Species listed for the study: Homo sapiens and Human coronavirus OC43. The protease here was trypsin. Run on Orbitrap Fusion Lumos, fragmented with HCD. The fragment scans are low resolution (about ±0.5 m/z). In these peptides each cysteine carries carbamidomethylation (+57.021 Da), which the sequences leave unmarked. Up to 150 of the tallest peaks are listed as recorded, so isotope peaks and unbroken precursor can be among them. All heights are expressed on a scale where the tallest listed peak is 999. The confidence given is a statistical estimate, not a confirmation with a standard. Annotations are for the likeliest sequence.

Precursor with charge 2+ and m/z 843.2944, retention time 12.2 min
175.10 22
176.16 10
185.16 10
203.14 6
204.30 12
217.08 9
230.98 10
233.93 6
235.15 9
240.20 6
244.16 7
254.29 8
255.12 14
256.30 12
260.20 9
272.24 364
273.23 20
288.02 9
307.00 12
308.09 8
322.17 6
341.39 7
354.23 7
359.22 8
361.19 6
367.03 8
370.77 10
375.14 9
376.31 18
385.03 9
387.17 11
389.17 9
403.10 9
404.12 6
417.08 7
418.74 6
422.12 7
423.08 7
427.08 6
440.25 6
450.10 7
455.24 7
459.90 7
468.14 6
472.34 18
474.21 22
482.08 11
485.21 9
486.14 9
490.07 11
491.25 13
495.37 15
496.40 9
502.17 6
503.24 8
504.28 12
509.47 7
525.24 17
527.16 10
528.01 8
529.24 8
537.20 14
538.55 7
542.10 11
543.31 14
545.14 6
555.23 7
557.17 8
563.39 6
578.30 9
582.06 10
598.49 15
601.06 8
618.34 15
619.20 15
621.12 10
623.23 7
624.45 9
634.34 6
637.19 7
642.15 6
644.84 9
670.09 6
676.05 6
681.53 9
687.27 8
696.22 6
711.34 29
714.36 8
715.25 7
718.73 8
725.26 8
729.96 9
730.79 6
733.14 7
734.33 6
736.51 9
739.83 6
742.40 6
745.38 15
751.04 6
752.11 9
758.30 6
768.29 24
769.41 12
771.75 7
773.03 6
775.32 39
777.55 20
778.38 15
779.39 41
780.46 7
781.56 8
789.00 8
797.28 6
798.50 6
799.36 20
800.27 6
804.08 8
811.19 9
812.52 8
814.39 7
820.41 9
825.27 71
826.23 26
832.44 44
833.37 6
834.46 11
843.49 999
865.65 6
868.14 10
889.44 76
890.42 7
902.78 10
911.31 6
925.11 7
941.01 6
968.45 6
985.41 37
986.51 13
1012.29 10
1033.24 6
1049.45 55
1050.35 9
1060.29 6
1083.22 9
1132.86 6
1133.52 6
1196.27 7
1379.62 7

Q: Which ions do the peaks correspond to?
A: 175.10 y1 +R, 272.24 y2 +P, 387.17 y3 +D, 474.21 y4 +S, 775.32 y7 +PGM[Oxidation], 832.44 y8 +G, 889.44 y9 +G, 1049.45 y10 +C, 288.02 b3 +DDG, 403.10 b4 +D, 637.19 b6 +SM[Oxidation], 619.20 b6-H2O, 779.39 b7-H2O, 260.20 a3, 375.14 a4, 780.46 b7-H2O 13C, 833.37 y8 13C, 890.42 y9 13C, 1050.35 y10 13C

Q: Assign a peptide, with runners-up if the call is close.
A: DDGDSM[Oxidation]CGGPGM[Oxidation]SDPR, near certain

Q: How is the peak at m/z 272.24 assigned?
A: m/z 272.24 corresponds to y2, i.e. the last 2 residues (PR), charge 1+.